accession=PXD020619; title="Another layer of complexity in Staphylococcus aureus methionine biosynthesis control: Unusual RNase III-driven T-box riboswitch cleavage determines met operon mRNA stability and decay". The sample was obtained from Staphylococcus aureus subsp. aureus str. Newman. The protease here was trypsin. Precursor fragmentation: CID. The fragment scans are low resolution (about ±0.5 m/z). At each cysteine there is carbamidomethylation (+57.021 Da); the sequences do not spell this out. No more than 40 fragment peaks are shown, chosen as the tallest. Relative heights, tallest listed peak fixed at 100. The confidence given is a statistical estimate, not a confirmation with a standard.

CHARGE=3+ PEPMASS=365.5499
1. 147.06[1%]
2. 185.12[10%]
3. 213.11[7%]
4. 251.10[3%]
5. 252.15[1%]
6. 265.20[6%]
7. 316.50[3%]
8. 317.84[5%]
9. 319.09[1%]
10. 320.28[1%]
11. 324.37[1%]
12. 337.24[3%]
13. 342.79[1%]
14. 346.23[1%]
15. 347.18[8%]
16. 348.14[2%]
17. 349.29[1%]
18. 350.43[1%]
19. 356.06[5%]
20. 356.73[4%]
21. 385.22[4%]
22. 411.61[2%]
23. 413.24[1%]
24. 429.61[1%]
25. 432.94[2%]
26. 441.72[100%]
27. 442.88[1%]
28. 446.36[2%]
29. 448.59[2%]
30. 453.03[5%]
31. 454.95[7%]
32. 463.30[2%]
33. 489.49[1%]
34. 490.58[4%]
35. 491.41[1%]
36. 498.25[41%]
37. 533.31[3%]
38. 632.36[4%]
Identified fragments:
- 185.12: y1 +R[Label:13C(6)15N(4)]
- 446.36: y3 +NF
- 533.31: y4 +S
- 632.36: y5 +V
- 385.22: y6 2+ +H
- 441.72: y7 2+ +I
- 498.25: y8 2+ +L
- 213.11: b2 +VL
- 463.30: b4 +IH
Sequences that fit:
1. VLIHVSNFR[Label:13C(6)15N(4)] - 0.99
Modifications: a heavy SILAC label on R9
Molecular formula: C44[13C]6H81N11[15N]4O12
Precursor error: +0.6 ppm
Intensity explained: 69%
Cleavages seen: 7 of 8
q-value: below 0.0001
Protein: Glycosyl transferase, group 1 family protein (NWMN_1369, A0A0H3K8K7)
Position in protein: 198-206
Taxon: Staphylococcus aureus
Measured neutral mass: 1093.628 Da